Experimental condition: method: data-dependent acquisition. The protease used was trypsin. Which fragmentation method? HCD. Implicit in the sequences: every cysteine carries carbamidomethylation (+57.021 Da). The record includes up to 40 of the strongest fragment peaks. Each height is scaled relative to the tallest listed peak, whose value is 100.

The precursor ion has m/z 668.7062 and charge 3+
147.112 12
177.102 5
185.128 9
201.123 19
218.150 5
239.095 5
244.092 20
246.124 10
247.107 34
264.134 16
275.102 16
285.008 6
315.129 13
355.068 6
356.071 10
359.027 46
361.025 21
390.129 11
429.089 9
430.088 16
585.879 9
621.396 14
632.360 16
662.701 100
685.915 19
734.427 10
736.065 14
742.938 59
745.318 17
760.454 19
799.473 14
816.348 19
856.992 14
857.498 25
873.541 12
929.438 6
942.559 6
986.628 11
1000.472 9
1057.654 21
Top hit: QYDINEAIALLKELATAK
Confidence: secure
Modifications: none; Molecular formula: C90H150N22O29; Calculated mass: 2003.0939 Da; Mass error: +1.4 ppm; Share of listed intensity explained: 73%; Bonds covered: 13 of 17; Precursor neutral mass: 2003.097 Da; Order not fixed by the main ion series: Q1-Y2, E13-T16
Ion assignments: 147.112 y_1, 185.128 internal AI, 201.123 y_2-NH3, 218.150 y_2, 244.092 internal NE, 264.134 a_2, 275.102 b_2-NH3, 315.129 internal NEA, 390.129 b_3-NH3, 585.879 y_11²⁺, 621.396 y_12²⁺, 632.360 y_6, 662.701 precursor-H2O³⁺, 685.915 y_13²⁺, 734.427 y_14-NH3²⁺, 742.938 y_14²⁺, 745.318 b_6-H2O, 760.454 y_7, 799.473 y_15²⁺, 816.348 b_7-H2O, 856.992 y_16²⁺, 857.498 y_16²⁺+i, 873.541 y_8, 929.438 b_8-H2O, 986.628 y_9, 1000.472 b_9-H2O, 1057.654 y_10